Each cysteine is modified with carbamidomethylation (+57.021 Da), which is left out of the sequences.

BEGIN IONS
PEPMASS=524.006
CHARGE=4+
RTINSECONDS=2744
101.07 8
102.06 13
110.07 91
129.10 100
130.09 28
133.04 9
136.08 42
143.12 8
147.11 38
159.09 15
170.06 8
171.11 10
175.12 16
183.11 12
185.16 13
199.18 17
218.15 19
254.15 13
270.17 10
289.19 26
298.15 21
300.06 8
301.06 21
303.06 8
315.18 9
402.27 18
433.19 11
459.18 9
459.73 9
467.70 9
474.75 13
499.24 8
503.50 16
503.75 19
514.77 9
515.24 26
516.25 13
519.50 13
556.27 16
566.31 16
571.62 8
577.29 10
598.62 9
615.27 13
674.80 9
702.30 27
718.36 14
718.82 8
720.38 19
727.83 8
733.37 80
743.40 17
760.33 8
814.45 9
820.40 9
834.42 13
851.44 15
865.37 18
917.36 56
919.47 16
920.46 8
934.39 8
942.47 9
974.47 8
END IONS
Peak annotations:
- y1, 147.11
- y2, 218.15
- y3, 289.19
- y4, 402.27
- y5(2+), 270.17
- y9, 974.47
- y10(2+), 556.27
- y16(3+), 598.62
- y1-H2O, 129.10
- y1-NH3, 130.09
- b5-H2O, 566.31
- b7-H2O, 720.38
- b12-H2O(2+), 674.80
- a1, 102.06
- parent-H2O(4+), 519.50
- imm. Q, 101.07
- imm. H, 110.07
- imm. C(cam), 133.04
First choice: EGIQRPGPM(+15.99)HCSSTHIAAK
Chance of being right: 0.99
Modifications: oxidation on M9
Chemical formula: C86H141N29O28S2
Theoretical neutral mass: 2091.9942 Da
Protein match: Nuclear pore membrane glycoprotein 210-like (NUP210L, Q5VU65)
Protein's organism: Homo sapiens
Stretches of unproven order: E1-I3, Q4-M9, C11-T14

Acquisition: organism=Homo sapiens. Experimental condition: material: ejaculated spermatozoa. Protein cleavage by trypsin. Fragmented using HCD.